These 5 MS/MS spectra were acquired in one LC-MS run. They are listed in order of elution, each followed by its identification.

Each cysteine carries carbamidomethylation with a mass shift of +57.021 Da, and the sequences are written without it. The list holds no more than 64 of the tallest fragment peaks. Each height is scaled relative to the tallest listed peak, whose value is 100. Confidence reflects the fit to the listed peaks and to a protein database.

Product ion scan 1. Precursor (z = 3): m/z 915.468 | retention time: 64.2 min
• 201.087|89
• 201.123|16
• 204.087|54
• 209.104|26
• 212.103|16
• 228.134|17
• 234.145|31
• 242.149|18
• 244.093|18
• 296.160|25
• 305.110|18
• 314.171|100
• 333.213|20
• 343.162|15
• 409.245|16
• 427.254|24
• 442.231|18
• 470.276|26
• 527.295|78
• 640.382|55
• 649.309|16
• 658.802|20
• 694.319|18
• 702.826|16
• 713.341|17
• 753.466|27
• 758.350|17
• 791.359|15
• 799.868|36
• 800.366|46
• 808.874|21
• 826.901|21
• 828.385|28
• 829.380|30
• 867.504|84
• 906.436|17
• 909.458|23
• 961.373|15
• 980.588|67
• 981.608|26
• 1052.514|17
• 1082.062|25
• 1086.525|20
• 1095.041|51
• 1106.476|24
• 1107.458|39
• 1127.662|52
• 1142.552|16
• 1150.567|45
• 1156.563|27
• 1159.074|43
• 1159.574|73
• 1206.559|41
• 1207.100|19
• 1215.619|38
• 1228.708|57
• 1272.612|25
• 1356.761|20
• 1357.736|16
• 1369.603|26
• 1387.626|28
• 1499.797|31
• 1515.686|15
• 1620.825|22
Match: EALLQSDRDQCAQTFLNLLGHVSK via the M+1 peak
Match probability: 0.99
Identified fragments:
• 201.087|89 [b2]
• 201.123|16 [?]
• 204.087|54 [?]
• 209.104|26 [?]
• 212.103|16 [?]
• 228.134|17 [int LN]
• 234.145|31 [y2]
• 242.149|18 [int LQ]
• 244.093|18 [int DQ]
• 296.160|25 [b3-18]
• 305.110|18 [?]
• 314.171|100 [b3]
• 333.213|20 [y3]
• 343.162|15 [?]
• 409.245|16 [b4-18]
• 427.254|24 [b4]
• 442.231|18 [?]
• 470.276|26 [y4]
• 527.295|78 [y5]
• 640.382|55 [y6]
• 649.309|16 [?]
• 658.802|20 [b11^2]
• 694.319|18 [b12^2]
• 702.826|16 [?]
• 713.341|17 [?]
• 753.466|27 [y7]
• 758.350|17 [b13^2]
• 791.359|15 [?]
• 799.868|36 [b14-18^2]
• 800.366|46 [b14-17^2]
• 808.874|21 [b14^2]
• 826.901|21 [?]
• 828.385|28 [?]
• 829.380|30 [?]
• 867.504|84 [y8]
• 906.436|17 [?]
• 909.458|23 [precursor-17^3]
• 961.373|15 [?]
• 980.588|67 [y9]
• 981.608|26 [?]
• 1052.514|17 [b18^2]
• 1082.062|25 [?]
• 1086.525|20 [y19-17^2]
• 1095.041|51 [y19^2]
• 1106.476|24 [?]
• 1107.458|39 [?]
• 1127.662|52 [y10]
• 1142.552|16 [?]
• 1150.567|45 [y20-17^2]
• 1156.563|27 [b10]
• 1159.074|43 [y20^2]
• 1159.574|73 [y20^2+i]
• 1206.559|41 [?]
• 1207.100|19 [y21-17^2]
• 1215.619|38 [y21^2]
• 1228.708|57 [y11]
• 1272.612|25 [?]
• 1356.761|20 [y12]
• 1357.736|16 [?]
• 1369.603|26 [b12-18]
• 1387.626|28 [b12]
• 1499.797|31 [?]
• 1515.686|15 [b13]
• 1620.825|22 [?]

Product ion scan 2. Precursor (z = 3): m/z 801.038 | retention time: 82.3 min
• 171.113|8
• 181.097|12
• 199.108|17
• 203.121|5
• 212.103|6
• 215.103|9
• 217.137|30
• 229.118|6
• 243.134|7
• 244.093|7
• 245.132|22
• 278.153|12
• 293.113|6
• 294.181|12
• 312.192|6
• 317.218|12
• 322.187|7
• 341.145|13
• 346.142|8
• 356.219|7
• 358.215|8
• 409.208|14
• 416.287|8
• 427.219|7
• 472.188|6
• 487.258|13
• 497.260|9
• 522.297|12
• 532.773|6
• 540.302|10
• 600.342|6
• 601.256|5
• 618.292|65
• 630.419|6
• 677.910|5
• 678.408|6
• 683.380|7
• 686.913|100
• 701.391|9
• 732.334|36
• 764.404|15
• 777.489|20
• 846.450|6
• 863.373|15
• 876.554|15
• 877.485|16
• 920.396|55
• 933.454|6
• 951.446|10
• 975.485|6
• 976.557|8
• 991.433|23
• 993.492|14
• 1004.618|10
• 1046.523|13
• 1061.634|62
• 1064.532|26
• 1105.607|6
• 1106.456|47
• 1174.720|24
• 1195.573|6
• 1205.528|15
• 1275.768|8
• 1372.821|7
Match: MLLELTYEAMVDAGMNPNEMK via the M+1 peak
Match probability: 0.99
Identified fragments:
• 171.113|8 [?]
• 181.097|12 [?]
• 199.108|17 [?]
• 203.121|5 [?]
• 212.103|6 [int NP]
• 215.103|9 [int VD]
• 217.137|30 [a2]
• 229.118|6 [?]
• 243.134|7 [int LE]
• 244.093|7 [int NE]
• 245.132|22 [b2]
• 278.153|12 [y2]
• 293.113|6 [int YE]
• 294.181|12 [?]
• 312.192|6 [?]
• 317.218|12 [?]
• 322.187|7 [?]
• 341.145|13 [int PNE]
• 346.142|8 [int MVD]
• 356.219|7 [int LLE]
• 358.215|8 [b3]
• 409.208|14 [?]
• 416.287|8 [?]
• 427.219|7 [?]
• 472.188|6 [int PNEM]
• 487.258|13 [b4]
• 497.260|9 [?]
• 522.297|12 [?]
• 532.773|6 [?]
• 540.302|10 [?]
• 600.342|6 [b5]
• 601.256|5 [?]
• 618.292|65 [y5]
• 630.419|6 [?]
• 677.910|5 [?]
• 678.408|6 [?]
• 683.380|7 [b6-18]
• 686.913|100 [?]
• 701.391|9 [b6]
• 732.334|36 [y6]
• 764.404|15 [?]
• 777.489|20 [?]
• 846.450|6 [b7-18]
• 863.373|15 [y7]
• 876.554|15 [?]
• 877.485|16 [?]
• 920.396|55 [y8]
• 933.454|6 [?]
• 951.446|10 [?]
• 975.485|6 [b8-18]
• 976.557|8 [?]
• 991.433|23 [y9]
• 993.492|14 [b8]
• 1004.618|10 [?]
• 1046.523|13 [b9-18]
• 1061.634|62 [?]
• 1064.532|26 [b9]
• 1105.607|6 [?]
• 1106.456|47 [y10]
• 1174.720|24 [?]
• 1195.573|6 [b10]
• 1205.528|15 [y11]
• 1275.768|8 [?]
• 1372.821|7 [?]

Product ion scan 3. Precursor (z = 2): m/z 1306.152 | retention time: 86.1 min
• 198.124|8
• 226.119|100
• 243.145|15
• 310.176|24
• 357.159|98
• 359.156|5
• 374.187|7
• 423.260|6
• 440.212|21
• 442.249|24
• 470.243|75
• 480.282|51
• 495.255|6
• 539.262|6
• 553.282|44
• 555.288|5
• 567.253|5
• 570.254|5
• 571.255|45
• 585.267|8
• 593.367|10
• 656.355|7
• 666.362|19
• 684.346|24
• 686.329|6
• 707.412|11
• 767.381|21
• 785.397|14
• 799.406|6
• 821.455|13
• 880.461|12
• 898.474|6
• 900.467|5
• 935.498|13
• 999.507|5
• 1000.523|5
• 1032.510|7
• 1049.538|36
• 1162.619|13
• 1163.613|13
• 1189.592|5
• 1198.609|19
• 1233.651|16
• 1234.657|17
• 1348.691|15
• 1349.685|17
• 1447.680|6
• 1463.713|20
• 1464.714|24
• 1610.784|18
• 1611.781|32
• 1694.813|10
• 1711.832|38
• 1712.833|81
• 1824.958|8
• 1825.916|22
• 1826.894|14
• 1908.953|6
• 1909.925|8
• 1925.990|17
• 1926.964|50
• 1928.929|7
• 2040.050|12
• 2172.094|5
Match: DVPQMITITFDDAINNNNIGLYK via the M+2 peak
Match probability: 0.99
Identified fragments:
• 198.124|8 [?]
• 226.119|100 [?]
• 243.145|15 [?]
• 310.176|24 [y2]
• 357.159|98 [int PQM]
• 359.156|5 [?]
• 374.187|7 [?]
• 423.260|6 [y3]
• 440.212|21 [b4]
• 442.249|24 [?]
• 470.243|75 [int PQMI]
• 480.282|51 [y4]
• 495.255|6 [?]
• 539.262|6 [?]
• 553.282|44 [?]
• 555.288|5 [?]
• 567.253|5 [?]
• 570.254|5 [?]
• 571.255|45 [b5]
• 585.267|8 [?]
• 593.367|10 [y5]
• 656.355|7 [?]
• 666.362|19 [?]
• 684.346|24 [b6]
• 686.329|6 [?]
• 707.412|11 [y6]
• 767.381|21 [b7-18]
• 785.397|14 [b7]
• 799.406|6 [?]
• 821.455|13 [y7]
• 880.461|12 [b8-18]
• 898.474|6 [b8]
• 900.467|5 [?]
• 935.498|13 [y8]
• 999.507|5 [b9]
• 1000.523|5 [?]
• 1032.510|7 [y9-17]
• 1049.538|36 [y9]
• 1162.619|13 [y10]
• 1163.613|13 [y10+i]
• 1189.592|5 [y21-17^2]
• 1198.609|19 [?]
• 1233.651|16 [y11]
• 1234.657|17 [y11+i]
• 1348.691|15 [y12]
• 1349.685|17 [y12+i]
• 1447.680|6 [b13]
• 1463.713|20 [y13]
• 1464.714|24 [y13+i]
• 1610.784|18 [y14]
• 1611.781|32 [y14+i]
• 1694.813|10 [y15-17]
• 1711.832|38 [y15]
• 1712.833|81 [y15+i]
• 1824.958|8 [?]
• 1825.916|22 [?]
• 1826.894|14 [?]
• 1908.953|6 [y17-17]
• 1909.925|8 [?]
• 1925.990|17 [y17]
• 1926.964|50 [?]
• 1928.929|7 [?]
• 2040.050|12 [?]
• 2172.094|5 [?]

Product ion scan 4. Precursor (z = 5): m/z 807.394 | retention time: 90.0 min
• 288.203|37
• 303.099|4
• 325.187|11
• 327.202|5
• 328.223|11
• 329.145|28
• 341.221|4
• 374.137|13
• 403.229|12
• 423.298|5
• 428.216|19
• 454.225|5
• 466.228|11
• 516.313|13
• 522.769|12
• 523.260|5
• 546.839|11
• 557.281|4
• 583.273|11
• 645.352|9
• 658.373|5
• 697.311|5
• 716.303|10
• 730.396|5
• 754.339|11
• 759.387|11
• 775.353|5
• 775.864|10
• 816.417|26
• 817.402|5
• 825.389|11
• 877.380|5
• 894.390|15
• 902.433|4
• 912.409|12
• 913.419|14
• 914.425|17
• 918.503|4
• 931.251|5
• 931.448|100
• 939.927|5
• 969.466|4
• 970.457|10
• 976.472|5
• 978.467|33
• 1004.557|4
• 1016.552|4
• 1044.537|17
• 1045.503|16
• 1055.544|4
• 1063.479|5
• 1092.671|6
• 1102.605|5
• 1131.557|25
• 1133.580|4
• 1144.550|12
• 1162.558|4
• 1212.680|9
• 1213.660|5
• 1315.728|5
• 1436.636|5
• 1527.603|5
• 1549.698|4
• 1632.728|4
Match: LLTLSSDMDSVCNIVNDVVPNLEENGASIN(deam)GNELDLR via the M+2 peak
Match probability: 0.85
Identified fragments:
• 288.203|37 [y2]
• 303.099|4 [?]
• 325.187|11 [int PNL]
• 327.202|5 [int NIV]
• 328.223|11 [b3]
• 329.145|28 [int VND]
• 341.221|4 [?]
• 374.137|13 [?]
• 403.229|12 [y3]
• 423.298|5 [b4-18]
• 428.216|19 [int VNDV]
• 454.225|5 [int PNLE]
• 466.228|11 [y8^2]
• 516.313|13 [y4]
• 522.769|12 [y9^2]
• 523.260|5 [?]
• 546.839|11 [?]
• 557.281|4 [y10-18^2]
• 583.273|11 [int PNLEE]
• 645.352|9 [y5]
• 658.373|5 [?]
• 697.311|5 [int PNLEEN]
• 716.303|10 [?]
• 730.396|5 [b7]
• 754.339|11 [?]
• 759.387|11 [y6]
• 775.353|5 [?]
• 775.864|10 [?]
• 816.417|26 [y7]
• 817.402|5 [?]
• 825.389|11 [?]
• 877.380|5 [?]
• 894.390|15 [?]
• 902.433|4 [?]
• 912.409|12 [?]
• 913.419|14 [?]
• 914.425|17 [y8-17]
• 918.503|4 [?]
• 931.251|5 [?]
• 931.448|100 [y8]
• 939.927|5 [?]
• 969.466|4 [y18-18^2]
• 970.457|10 [?]
• 976.472|5 [b9]
• 978.467|33 [y18^2]
• 1004.557|4 [?]
• 1016.552|4 [?]
• 1044.537|17 [y9]
• 1045.503|16 [?]
• 1055.544|4 [?]
• 1063.479|5 [?]
• 1092.671|6 [?]
• 1102.605|5 [?]
• 1131.557|25 [y10]
• 1133.580|4 [?]
• 1144.550|12 [b11-18]
• 1162.558|4 [b11]
• 1212.680|9 [?]
• 1213.660|5 [?]
• 1315.728|5 [?]
• 1436.636|5 [b13]
• 1527.603|5 [?]
• 1549.698|4 [?]
• 1632.728|4 [?]

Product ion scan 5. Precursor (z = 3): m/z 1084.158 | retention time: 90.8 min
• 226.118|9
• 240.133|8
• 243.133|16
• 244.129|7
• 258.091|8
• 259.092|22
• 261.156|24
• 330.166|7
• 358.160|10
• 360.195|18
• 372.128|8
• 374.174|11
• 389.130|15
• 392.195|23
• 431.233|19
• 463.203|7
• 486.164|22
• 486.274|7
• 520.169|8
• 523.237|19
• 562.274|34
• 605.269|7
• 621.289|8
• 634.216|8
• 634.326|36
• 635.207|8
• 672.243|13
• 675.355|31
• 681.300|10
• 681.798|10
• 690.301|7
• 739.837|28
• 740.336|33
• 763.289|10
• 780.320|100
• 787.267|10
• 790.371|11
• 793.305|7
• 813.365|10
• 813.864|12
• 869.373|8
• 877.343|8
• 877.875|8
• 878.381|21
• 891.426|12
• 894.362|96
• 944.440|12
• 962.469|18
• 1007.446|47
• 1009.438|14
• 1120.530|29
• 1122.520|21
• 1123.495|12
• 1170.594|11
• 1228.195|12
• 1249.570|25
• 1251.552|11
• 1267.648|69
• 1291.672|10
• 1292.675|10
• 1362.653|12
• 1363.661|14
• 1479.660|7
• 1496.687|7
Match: IVM(ox)AMIDTACSSTVEEMLELLNPCMMNK via the M+3 peak
Match probability: 0.99
Identified fragments:
• 226.118|9 [?]
• 240.133|8 [?]
• 243.133|16 [int LE]
• 244.129|7 [y2-17]
• 258.091|8 [int PC]
• 259.092|22 [int EE]
• 261.156|24 [y2]
• 330.166|7 [int IDT]
• 358.160|10 [int VEE]
• 360.195|18 [b3]
• 372.128|8 [?]
• 374.174|11 [int EML]
• 389.130|15 [int PCM]
• 392.195|23 [y3]
• 431.233|19 [b4]
• 463.203|7 [int M(ox)AMI]
• 486.164|22 [?]
• 486.274|7 [?]
• 520.169|8 [int PCMM]
• 523.237|19 [y4]
• 562.274|34 [b5]
• 605.269|7 [?]
• 621.289|8 [?]
• 634.216|8 [int PCMMN]
• 634.326|36 [?]
• 635.207|8 [?]
• 672.243|13 [?]
• 675.355|31 [b6]
• 681.300|10 [?]
• 681.798|10 [?]
• 690.301|7 [?]
• 739.837|28 [?]
• 740.336|33 [?]
• 763.289|10 [y6-17]
• 780.320|100 [y6]
• 787.267|10 [?]
• 790.371|11 [?]
• 793.305|7 [?]
• 813.365|10 [?]
• 813.864|12 [?]
• 869.373|8 [?]
• 877.343|8 [y7-17]
• 877.875|8 [?]
• 878.381|21 [?]
• 891.426|12 [b8]
• 894.362|96 [y7]
• 944.440|12 [?]
• 962.469|18 [b9]
• 1007.446|47 [y8]
• 1009.438|14 [?]
• 1120.530|29 [y9]
• 1122.520|21 [?]
• 1123.495|12 [?]
• 1170.594|11 [?]
• 1228.195|12 [?]
• 1249.570|25 [y10]
• 1251.552|11 [?]
• 1267.648|69 [?]
• 1291.672|10 [?]
• 1292.675|10 [?]
• 1362.653|12 [y11]
• 1363.661|14 [y11+i]
• 1479.660|7 [?]
• 1496.687|7 [b14]

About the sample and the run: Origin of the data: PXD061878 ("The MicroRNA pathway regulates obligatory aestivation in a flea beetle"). The analysed material came from Psylliodes chrysocephalus. The sample: material: whole body, adult females (pool of 4). Digestion of the proteins employed trypsin. Tandem mass spectra were obtained on Q Exactive by means of HCD fragmentation.